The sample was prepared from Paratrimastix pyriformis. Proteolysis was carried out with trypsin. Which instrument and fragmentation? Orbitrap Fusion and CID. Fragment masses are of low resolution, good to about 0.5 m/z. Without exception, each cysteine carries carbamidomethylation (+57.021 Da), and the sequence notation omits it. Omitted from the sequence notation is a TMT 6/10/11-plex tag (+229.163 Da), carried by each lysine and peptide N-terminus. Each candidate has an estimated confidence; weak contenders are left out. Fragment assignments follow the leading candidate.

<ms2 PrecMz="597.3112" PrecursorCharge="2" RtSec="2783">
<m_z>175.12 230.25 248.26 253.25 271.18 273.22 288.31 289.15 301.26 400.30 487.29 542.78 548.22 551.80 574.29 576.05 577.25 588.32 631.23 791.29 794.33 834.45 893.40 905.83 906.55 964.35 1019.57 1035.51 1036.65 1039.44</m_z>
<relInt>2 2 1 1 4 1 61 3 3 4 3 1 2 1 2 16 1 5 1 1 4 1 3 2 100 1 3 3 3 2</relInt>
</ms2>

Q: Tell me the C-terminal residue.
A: Residue: arginine (R).

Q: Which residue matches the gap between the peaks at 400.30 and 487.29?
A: With a residue mass of 87.03, serine (S) matches the gap of 86.99.

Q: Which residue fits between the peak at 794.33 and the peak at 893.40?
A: Here the gap is 99.07, a match for valine (V) with its residue mass of 99.07.

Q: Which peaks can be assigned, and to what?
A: [(175.12, "y1"), (271.18, "y2-NH3"), (273.22, "a1"), (288.31, "y2"), (301.26, "b1"), (400.30, "b2"), (487.29, "b3"), (574.29, "b4"), (588.32, "precursor-H2O²⁺"), (794.33, "y7"), (893.40, "y8"), (906.55, "b7"), (1019.57, "b8")]

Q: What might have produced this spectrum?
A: {"AVSSGCDIR": 0.99}